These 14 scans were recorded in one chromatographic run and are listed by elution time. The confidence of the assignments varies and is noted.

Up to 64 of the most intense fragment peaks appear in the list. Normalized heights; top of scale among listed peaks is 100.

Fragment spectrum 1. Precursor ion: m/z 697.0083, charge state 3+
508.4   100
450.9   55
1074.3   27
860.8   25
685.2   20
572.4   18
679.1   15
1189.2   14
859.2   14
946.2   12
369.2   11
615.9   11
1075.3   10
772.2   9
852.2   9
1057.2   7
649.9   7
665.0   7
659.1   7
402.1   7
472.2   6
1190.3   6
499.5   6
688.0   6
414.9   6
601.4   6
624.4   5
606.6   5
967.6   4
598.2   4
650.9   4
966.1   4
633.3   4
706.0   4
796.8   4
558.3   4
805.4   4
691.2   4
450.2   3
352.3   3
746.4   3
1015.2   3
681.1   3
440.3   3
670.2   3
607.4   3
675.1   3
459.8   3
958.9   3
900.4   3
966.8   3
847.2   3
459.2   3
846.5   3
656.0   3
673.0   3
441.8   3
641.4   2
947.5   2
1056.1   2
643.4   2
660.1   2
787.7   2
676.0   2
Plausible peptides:
- [+229.1629]-RAPSSGDDQSSSSTQPPR (confidence 99%)
Modifications: a TMT 6/10/11-plex tag on the N-terminus | Mass error: -0.2 ppm | Protein: Chromatin remodeling regulator CECR2 (CECR2, Q9BXF3) | Order taken from the database: R1-S5, G6-D7, P16-R18
Annotated peaks: 369.2 [y3]; 450.9 [b7 2+]; 508.4 [b8 2+]; 572.4 [b9 2+]; 598.2 [y5]; 615.9 [b10 2+]; 659.1 [b11 2+]; 681.1 [y13 2+]; 685.2 [y6]; 772.2 [y7]; 796.8 [b14 2+]; 859.2 [y8]; 860.8 [b15 2+]; 946.2 [y9]; 1074.3 [y10]; 1075.3 [y10 isotope]

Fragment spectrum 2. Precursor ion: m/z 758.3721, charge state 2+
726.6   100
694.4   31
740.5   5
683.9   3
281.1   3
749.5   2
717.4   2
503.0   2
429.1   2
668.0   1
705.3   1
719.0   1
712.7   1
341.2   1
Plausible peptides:
- [+229.1629]-AM[+15.9949]QEC[+57.0215]M[+15.9949]QK[+229.1629] (confidence 60%)
Annotated peaks: 705.3 [b4]; 749.5 [parent-H2O 2+]

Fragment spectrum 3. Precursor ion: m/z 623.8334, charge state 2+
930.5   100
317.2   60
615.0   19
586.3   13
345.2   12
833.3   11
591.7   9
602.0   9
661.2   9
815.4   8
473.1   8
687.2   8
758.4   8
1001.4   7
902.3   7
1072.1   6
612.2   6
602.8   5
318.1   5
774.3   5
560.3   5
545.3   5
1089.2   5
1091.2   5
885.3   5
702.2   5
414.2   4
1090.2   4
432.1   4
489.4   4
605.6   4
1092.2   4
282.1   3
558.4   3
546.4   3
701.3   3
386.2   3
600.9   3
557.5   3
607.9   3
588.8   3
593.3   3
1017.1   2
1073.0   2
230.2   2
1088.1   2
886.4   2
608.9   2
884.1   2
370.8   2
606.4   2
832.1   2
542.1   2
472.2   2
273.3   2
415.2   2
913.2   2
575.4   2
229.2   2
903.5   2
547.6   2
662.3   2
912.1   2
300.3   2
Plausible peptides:
- [+229.1629]-DQEGVQSVR (confidence 99%)
Modifications: a TMT 6/10/11-plex tag on the N-terminus | Mass error: +0.5 ppm | Protein: Limbin (EVC2, Q86UK5) | Order taken from the database: G4-V5, Q6-R9
Annotated peaks: 317.2 [a1]; 345.2 [b1]; 473.1 [b2]; 602.0 [b3]; 615.0 [parent-H2O 2+]; 758.4 [b5]; 774.3 [y7]; 885.3 [y8-NH3]; 902.3 [y8]

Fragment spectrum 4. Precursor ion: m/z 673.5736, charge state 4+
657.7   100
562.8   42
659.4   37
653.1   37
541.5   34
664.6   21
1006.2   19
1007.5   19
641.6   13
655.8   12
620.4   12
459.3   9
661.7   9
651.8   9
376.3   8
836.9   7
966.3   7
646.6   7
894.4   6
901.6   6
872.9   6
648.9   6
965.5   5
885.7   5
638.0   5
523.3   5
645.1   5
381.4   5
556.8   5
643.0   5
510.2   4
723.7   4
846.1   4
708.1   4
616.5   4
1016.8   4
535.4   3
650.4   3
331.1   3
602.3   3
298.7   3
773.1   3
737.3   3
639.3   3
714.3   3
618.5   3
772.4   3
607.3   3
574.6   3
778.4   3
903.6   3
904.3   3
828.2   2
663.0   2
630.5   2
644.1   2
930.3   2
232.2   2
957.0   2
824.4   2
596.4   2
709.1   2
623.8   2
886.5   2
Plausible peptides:
- [+229.1629]-EQSIFGDHRDEEEETHM[+15.9949]K[+229.1629] (confidence 99%)
Modifications: a TMT 6/10/11-plex tag on the N-terminus, oxidation on M17 and a TMT 6/10/11-plex tag on K18 | Mass error: +0.2 ppm | Protein: Drebrin (DBN1, Q16643) | Order taken from the database: E1-F5, G6-D7, H8-R9, D10-E12, E13-H16
Annotated peaks: 376.3 [y1]; 459.3 [a2]; 523.3 [y2]; 562.8 [y11 3+]; 620.4 [y13 3+]; 641.6 [b9-H2O 2+]; 650.4 [b9 2+]; 659.4 [a4]; 836.9 [b12 2+]; 1007.5 [b15-H2O 2+]

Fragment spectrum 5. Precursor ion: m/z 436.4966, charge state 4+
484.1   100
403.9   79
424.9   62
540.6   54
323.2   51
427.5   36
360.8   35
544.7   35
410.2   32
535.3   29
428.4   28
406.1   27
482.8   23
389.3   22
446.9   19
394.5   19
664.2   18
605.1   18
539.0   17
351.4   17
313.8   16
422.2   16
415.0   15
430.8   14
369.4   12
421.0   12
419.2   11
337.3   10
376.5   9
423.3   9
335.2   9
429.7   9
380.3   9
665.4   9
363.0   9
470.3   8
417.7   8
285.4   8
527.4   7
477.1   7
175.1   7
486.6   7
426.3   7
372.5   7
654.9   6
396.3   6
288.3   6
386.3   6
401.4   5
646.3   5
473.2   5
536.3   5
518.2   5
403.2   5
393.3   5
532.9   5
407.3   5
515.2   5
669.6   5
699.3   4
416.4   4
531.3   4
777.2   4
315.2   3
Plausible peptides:
- [+229.1629]-K[+229.1629]HELLEEAC[+57.0215]R (confidence 99%)
Modifications: a TMT 6/10/11-plex tag on the N-terminus, a TMT 6/10/11-plex tag on K1 and carbamidomethylation on C9 | Mass error: +1.3 ppm | Protein: Liprin-alpha-3 (PPFIA3, O75145) | Order taken from the database: K1-H2
Annotated peaks: 175.1 [y1]; 335.2 [y2]; 360.8 [b5 3+]; 363.0 [b2 2+]; 389.3 [y6 2+]; 403.9 [b6 3+]; 406.1 [y3]; 407.3 [y3 isotope]; 427.5 [b3 2+]; 446.9 [b7 3+]; 484.1 [b4 2+]; 535.3 [y4]; 536.3 [y4 isotope]; 540.6 [b5 2+]; 605.1 [b6 2+]; 664.2 [y5]; 669.6 [b7 2+]; 777.2 [y6]

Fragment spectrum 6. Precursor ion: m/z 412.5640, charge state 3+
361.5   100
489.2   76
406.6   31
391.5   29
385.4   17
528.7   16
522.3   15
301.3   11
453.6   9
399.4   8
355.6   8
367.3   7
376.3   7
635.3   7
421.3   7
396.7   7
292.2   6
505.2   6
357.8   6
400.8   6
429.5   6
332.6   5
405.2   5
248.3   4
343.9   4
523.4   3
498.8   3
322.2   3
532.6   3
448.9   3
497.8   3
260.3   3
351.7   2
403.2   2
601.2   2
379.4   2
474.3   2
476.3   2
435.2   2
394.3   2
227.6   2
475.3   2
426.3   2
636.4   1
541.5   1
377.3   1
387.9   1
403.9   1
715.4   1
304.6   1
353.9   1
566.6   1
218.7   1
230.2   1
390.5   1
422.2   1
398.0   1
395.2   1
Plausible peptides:
- [+229.1629]-HSM[+15.9949]LTVFR (confidence 99%)
Modifications: a TMT 6/10/11-plex tag on the N-terminus and oxidation on M3 | Mass error: +0.5 ppm | Protein: 1-acyl-sn-glycerol-3-phosphate acyltransferase alpha (AGPAT1, Q99943) | Order taken from the database: F7-R8
Annotated peaks: 301.3 [b3 2+]; 322.2 [y2]; 357.8 [b4 2+]; 367.3 [b1]; 391.5 [y6 2+]; 399.4 [b5-H2O 2+]; 406.6 [parent-H2O 3+]; 421.3 [y3]; 422.2 [y3 isotope]; 522.3 [y4]; 523.4 [y4 isotope]; 601.2 [b3]; 635.3 [y5]; 636.4 [y5 isotope]

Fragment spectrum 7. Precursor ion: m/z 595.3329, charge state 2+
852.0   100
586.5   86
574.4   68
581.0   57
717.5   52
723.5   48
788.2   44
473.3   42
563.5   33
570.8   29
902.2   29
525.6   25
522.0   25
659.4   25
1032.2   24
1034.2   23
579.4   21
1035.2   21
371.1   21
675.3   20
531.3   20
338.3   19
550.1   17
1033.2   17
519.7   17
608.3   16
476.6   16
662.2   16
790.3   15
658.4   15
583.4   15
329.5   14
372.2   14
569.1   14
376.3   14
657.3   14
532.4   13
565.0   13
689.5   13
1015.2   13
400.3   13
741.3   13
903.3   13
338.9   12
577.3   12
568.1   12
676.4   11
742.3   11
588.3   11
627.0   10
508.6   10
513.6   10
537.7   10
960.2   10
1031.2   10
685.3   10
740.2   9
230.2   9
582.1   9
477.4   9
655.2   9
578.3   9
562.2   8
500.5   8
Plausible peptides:
- [+229.1629]-GLMGEANIR (confidence 99%)
Modifications: a TMT 6/10/11-plex tag on the N-terminus | Mass error: +2.1 ppm | Protein: General transcription factor 3C polypeptide 3 (GTF3C3, Q9Y5Q9) | Order taken from the database: G1-L2, N7-R9
Annotated peaks: 400.3 [b2]; 473.3 [y4]; 531.3 [b3]; 586.5 [parent-H2O 2+]; 588.3 [b4]; 659.4 [y6]; 717.5 [b5]; 788.2 [b6]; 790.3 [y7]

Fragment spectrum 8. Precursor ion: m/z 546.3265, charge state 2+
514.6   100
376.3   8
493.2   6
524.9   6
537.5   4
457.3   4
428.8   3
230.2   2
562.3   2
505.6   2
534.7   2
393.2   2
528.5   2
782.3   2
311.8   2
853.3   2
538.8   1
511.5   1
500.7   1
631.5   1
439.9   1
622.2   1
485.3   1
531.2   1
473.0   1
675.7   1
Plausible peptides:
- [+229.1629]-M[+15.9949]INIISR (confidence 60%)
- [+229.1629]-VSGGGEK[+229.1629] (confidence 10%)
More than one sequence is compatible with the scan.
Annotated peaks, taking the likeliest candidate: 537.5 [parent-H2O 2+]

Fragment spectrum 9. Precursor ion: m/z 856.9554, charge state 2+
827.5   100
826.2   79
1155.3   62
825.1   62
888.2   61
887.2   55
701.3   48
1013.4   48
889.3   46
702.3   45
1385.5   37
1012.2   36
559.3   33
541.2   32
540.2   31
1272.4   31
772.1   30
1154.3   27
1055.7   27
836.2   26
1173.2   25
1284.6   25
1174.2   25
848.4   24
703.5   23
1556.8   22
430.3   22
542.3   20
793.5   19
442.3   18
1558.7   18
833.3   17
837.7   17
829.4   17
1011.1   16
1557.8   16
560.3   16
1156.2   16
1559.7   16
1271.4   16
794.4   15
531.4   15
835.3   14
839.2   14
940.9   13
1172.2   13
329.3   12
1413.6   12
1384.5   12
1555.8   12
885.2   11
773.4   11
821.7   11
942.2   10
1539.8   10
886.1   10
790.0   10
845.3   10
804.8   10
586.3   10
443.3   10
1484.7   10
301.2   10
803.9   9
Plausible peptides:
- [+229.1629]-AEEPTAGGSLELPGR (confidence 90%)
Modifications: a TMT 6/10/11-plex tag on the N-terminus | Mass error: +1.1 ppm | Protein: Tyrosine-protein kinase receptor TYRO3 (TYRO3, Q06418) | Order taken from the database: P4-E11, P13-R15
Annotated peaks: 301.2 [b1]; 329.3 [y3]; 430.3 [b2]; 442.3 [y4]; 531.4 [a3]; 541.2 [b3-H2O]; 559.3 [b3]

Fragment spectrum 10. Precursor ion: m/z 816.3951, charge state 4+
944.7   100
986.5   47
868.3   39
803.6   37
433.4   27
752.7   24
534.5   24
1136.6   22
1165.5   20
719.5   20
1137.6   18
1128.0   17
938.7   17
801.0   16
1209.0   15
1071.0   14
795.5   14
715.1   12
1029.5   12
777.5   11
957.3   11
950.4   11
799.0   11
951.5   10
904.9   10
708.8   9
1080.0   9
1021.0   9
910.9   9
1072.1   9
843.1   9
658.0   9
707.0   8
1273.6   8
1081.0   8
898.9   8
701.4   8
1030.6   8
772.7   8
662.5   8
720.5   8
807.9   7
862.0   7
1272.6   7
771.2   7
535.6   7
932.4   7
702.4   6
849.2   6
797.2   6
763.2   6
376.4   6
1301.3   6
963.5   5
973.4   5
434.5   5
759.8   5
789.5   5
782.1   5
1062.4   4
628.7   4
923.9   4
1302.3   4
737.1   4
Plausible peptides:
- [+229.1629]-QGTFC[+57.0215]VDC[+57.0215]ETYHTAASTLGSQGQTGK[+229.1629] (confidence 90%)
Modifications: a TMT 6/10/11-plex tag on the N-terminus, carbamidomethylation on C5, carbamidomethylation on C8 and a TMT 6/10/11-plex tag on K26 | Mass error: +2.3 ppm | Protein: Mediator of RNA polymerase II transcription subunit 20 (MED20, Q9H944) | Order taken from the database: Q1-S16
Annotated peaks: 376.4 [y1]; 433.4 [y2]; 434.5 [y2 isotope]; 534.5 [y3]; 535.6 [y3 isotope]; 662.5 [y4]; 719.5 [y5]; 720.5 [y5 isotope]; 795.5 [a5]; 950.4 [b14 2+ or y24 3+]; 1029.5 [b16 2+]; 1071.0 [b17-H2O 2+]; 1080.0 [b17 2+]; 1136.6 [b18 2+]; 1165.5 [b19 2+]; 1209.0 [b20 2+]; 1272.6 [b21 2+]

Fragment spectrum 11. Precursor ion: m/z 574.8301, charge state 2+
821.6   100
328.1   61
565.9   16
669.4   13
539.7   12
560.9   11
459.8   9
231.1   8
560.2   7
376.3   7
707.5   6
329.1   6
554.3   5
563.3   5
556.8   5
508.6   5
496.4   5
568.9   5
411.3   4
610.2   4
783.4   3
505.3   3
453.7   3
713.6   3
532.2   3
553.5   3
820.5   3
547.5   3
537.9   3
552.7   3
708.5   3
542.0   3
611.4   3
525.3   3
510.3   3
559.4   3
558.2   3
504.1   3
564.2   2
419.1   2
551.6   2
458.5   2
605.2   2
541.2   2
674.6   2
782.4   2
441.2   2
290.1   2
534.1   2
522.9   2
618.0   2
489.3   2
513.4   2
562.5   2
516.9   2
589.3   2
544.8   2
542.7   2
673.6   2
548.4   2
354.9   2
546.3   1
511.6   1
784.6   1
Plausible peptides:
- [+229.1629]-LHDLLPPD (confidence 99%)
Modifications: a TMT 6/10/11-plex tag on the N-terminus | Mass error: +1.4 ppm | Protein: CTD small phosphatase-like protein 2 (CTDSPL2, Q05D32) | Order taken from the database: L1-H2, P7-D8
Annotated peaks: 231.1 [y2]; 328.1 [y3]; 459.8 [b6 2+]; 554.3 [y5]; 565.9 [parent-H2O 2+]; 669.4 [y6]; 821.6 [b5]

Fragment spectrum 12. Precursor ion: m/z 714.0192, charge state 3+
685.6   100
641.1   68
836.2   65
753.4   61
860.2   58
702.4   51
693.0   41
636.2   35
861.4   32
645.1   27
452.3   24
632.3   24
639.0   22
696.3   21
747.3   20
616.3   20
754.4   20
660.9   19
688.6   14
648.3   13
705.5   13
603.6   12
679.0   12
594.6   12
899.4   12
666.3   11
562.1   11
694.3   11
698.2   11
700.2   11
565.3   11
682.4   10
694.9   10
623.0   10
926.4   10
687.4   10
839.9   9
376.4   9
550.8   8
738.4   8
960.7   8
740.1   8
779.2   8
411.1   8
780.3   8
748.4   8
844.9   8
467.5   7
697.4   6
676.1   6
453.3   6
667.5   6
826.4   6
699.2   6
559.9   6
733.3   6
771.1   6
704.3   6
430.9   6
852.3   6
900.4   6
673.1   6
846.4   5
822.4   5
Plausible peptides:
- [+229.1629]-EC[+57.0215]EVLPDDTVSTLYNR (confidence 99%)
Modifications: a TMT 6/10/11-plex tag on the N-terminus and carbamidomethylation on C2 | Mass error: +0.0 ppm | Protein: Cytosolic 10-formyltetrahydrofolate dehydrogenase (ALDH1L1, O75891) | Order taken from the database: E1-E3, V4-L5, P6-D8, N15-R16
Annotated peaks: 452.3 [y3]; 453.3 [y3 isotope]; 565.3 [y4]; 594.6 [b8 2+]; 641.1 [y11 2+]; 645.1 [b9 2+]; 648.3 [b3]; 666.3 [y5]; 667.5 [y5 isotope]; 685.6 [b10-H2O 2+]; 747.3 [b4 or y13 2+]; 753.4 [y6]; 754.4 [y6 isotope]; 836.2 [b13-H2O 2+]; 844.9 [b13 2+]; 926.4 [b14 2+]

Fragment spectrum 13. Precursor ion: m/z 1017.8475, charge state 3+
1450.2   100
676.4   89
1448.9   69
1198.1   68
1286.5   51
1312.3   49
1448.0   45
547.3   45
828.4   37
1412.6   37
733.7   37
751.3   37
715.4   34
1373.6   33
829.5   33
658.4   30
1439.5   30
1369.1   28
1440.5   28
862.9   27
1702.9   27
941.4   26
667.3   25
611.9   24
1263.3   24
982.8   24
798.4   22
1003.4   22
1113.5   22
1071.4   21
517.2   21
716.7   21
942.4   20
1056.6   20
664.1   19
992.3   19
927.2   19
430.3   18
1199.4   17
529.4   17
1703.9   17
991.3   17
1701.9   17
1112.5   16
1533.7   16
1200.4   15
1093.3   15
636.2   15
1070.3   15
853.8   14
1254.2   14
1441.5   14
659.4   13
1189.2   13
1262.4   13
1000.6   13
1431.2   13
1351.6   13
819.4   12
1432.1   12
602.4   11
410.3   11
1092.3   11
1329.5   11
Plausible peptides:
- [+229.1629]-SIVEGIIEEEEEDEEGSESISK[+229.1629]R (confidence 99%)
Modifications: a TMT 6/10/11-plex tag on the N-terminus and a TMT 6/10/11-plex tag on K22 | Mass error: +0.7 ppm | Protein: Protein phosphatase methylesterase 1 (PPME1, Q9Y570) | Order taken from the database: S1-I2, E14-E18, S19-K22
Annotated peaks: 410.3 [y5 2+]; 430.3 [b2]; 529.4 [b3]; 658.4 [b4]; 659.4 [b4 isotope]; 715.4 [b5]; 733.7 [y11 2+]; 798.4 [y12 2+]; 819.4 [y5]; 828.4 [b6]; 862.9 [y13 2+]; 927.2 [y14 2+]; 941.4 [b7]; 991.3 [y15 2+]; 1112.5 [y17 2+]; 1199.4 [b9]; 1200.4 [b9 isotope]; 1262.4 [y20 2+]; 1439.5 [b22 2+]; 1701.9 [b13]

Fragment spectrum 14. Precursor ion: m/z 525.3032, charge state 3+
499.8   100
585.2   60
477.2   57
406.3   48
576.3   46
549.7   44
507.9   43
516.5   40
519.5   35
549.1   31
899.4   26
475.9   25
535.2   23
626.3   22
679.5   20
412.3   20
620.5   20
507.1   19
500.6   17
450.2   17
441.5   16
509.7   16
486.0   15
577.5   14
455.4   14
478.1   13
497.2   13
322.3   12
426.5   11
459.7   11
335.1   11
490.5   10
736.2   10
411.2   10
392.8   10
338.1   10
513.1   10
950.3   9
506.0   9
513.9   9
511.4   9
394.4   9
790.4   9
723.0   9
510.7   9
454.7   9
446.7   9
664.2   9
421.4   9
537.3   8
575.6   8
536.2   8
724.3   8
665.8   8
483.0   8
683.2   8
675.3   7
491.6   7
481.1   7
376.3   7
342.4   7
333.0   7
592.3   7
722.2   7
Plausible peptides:
- [+229.1629]-ILNITDVVAAC[+57.0215]R (confidence 99%)
Modifications: a TMT 6/10/11-plex tag on the N-terminus and carbamidomethylation on C11 | Mass error: +1.1 ppm | Protein: Nipped-B-like protein (NIPBL, Q6KC79) | Order taken from the database: I1-T5, C11-R12
Annotated peaks: 335.1 [y2]; 338.1 [y6 2+]; 406.3 [y3]; 441.5 [b6-H2O 2+]; 450.2 [b6 2+]; 477.2 [y4]; 478.1 [y4 isotope]; 499.8 [b7 2+]; 519.5 [parent-H2O 3+]; 549.7 [b8 2+]; 576.3 [y5]; 577.5 [y5 isotope]; 585.2 [b9 2+]; 620.5 [b10 2+]; 675.3 [y6]; 790.4 [y7]

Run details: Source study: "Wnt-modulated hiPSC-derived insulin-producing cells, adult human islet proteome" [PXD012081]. This one is from Homo sapiens. Conditions of this sample: run type: fraction series; material: hiPSC-derived pancreatic endocrine cells and adult pancreatic islets (mixed in TMT pool); extract: basic pH reversed-phase peptide fraction. The proteins underwent trypsin digestion. The instrument in this experiment was Orbitrap Fusion; ions were fragmented by CID. Fragment m/z values are accurate only to about 0.5.